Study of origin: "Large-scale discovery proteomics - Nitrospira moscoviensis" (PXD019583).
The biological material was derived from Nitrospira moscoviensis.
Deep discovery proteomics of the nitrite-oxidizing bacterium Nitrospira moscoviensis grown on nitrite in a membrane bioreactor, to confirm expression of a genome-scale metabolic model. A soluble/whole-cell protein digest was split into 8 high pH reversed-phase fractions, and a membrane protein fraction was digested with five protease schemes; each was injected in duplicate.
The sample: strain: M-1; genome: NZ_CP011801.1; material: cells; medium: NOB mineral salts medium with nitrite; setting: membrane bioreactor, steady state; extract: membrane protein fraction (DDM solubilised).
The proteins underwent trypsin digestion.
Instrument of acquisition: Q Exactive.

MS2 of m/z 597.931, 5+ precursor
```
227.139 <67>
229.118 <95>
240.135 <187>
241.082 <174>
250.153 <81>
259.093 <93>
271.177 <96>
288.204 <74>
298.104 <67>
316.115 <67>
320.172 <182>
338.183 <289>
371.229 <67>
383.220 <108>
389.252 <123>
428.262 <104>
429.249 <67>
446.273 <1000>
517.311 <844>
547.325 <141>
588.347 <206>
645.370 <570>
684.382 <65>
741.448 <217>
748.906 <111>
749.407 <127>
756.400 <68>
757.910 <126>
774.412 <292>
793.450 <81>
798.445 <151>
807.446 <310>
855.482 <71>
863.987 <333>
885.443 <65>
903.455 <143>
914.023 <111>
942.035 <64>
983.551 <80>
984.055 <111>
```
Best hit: ISHPLPFHLK(+57.02)EGTVLVGTVEEGAAGTLR
Probability correct: 0.15
Runners-up: ISHPLPFH(+57.02)LKEGTVLVGTVEEGAAGTLR, probability 0.15
Precursor neutral mass: 2984.619 Da
Fragment matches, taking the likeliest candidate:
m/z 229.118: internal VE
m/z 241.082: internal EE-H2O
m/z 250.153: y(5)-H2O 2+
m/z 259.093: internal EE
m/z 271.177: y(2)-NH3
m/z 288.204: y(2)
m/z 298.104: internal EEG-H2O
m/z 316.115: internal EEG
m/z 320.172: b(3)-H2O
m/z 338.183: b(3)
m/z 371.229: internal GTVL
m/z 389.252: y(3)
m/z 428.262: y(4)-H2O
m/z 429.249: y(4)-NH3
m/z 446.273: y(4)
m/z 517.311: y(5)
m/z 588.347: y(6)
m/z 645.370: b(6)
m/z 748.906: b(13)-H2O 2+
m/z 749.407: b(13)-H2O 2+ M+1
m/z 756.400: y(8)-H2O
m/z 757.910: b(13) 2+
m/z 774.412: y(8)
m/z 798.445: b(14)-H2O 2+
m/z 807.446: b(14) 2+
m/z 855.482: b(15)-NH3 2+
m/z 863.987: b(15) 2+
m/z 885.443: y(9)-H2O
m/z 903.455: y(9)
m/z 942.035: b(17) 2+
m/z 983.551: b(18)-H2O 2+
m/z 984.055: b(18)-H2O 2+ M+1